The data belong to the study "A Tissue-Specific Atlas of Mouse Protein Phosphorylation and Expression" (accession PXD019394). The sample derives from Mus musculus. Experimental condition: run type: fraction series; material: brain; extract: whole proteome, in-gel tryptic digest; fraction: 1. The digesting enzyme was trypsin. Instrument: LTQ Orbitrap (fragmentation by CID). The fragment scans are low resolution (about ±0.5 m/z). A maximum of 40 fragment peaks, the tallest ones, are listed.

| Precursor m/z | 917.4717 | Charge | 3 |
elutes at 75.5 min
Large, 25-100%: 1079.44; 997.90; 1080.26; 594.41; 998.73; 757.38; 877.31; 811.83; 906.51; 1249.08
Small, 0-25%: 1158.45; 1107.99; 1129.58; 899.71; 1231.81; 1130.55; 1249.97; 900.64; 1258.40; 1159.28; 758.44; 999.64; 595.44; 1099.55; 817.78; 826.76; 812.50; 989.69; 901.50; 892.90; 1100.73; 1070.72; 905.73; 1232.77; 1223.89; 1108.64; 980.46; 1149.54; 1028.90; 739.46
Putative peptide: HVPVVYVD[Carbamidomethyl]YPGPASLTQIYGTFNR (confidence 0.15) or H[Carbamidomethyl]VPVVYVDYPGPASLTQIYGTFNR (confidence 0.15) or [Carbamidomethyl]-HVPVVYVDYPGPASLTQIYGTFNR (confidence 0.10)
Neutral mass: 2749.393 Da
Explained peaks, taking the likeliest candidate: 594.41 -> y5, 595.44 -> y5 iso1, 757.38 -> y6, 758.44 -> y6 iso1, 826.76 -> b15++, 877.31 -> b16++, 892.90 -> y16++, 997.90 -> b18++, 1079.44 -> b19++, 1099.55 -> y9, 1100.73 -> y9 iso1, 1129.58 -> b9, 1158.45 -> b21++, 1231.81 -> b22++